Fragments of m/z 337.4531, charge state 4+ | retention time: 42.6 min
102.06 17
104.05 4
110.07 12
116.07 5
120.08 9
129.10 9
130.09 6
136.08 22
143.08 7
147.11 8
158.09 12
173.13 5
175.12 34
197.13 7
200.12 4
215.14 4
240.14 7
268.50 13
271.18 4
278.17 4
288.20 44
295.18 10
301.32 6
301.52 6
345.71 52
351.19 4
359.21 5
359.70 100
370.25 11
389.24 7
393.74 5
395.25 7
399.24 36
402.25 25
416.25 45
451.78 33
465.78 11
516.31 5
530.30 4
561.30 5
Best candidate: YLRRELVELR
How sure: 0.99
Formula: C60H103N19O16 | Explained intensity: 59% | Bonds covered: 7 of 9 | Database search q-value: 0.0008 | Source protein: TFG protein (Tfg, Q9Z1A1) | Location: 104-113 | Taxon: Mus musculus
Fragment ions:
mz,ion
102.06,immonium E
136.08,immonium Y
158.09,y1-NH3
175.12,y1
200.12,y3-H2O²⁺
240.14,b5³⁺
271.18,y2-NH3
288.20,y2
295.18,b4²⁺
351.19,b5-NH3²⁺
359.70,b5²⁺
395.25,y9³⁺
399.24,y3-H2O
416.25,b6²⁺
465.78,b7²⁺
530.30,b8²⁺

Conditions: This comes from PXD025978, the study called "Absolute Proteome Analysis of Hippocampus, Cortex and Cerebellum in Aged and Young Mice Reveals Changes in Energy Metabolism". The sample is from Mus musculus. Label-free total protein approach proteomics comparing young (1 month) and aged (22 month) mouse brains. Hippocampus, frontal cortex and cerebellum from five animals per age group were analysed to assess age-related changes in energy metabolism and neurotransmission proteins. Conditions of this sample: strain: C57BL/10J; extract: SDS lysate, MED FASP LysC and trypsin digest. For digestion, trypsin was used. Fragmentation: HCD; instrument: Q Exactive HF.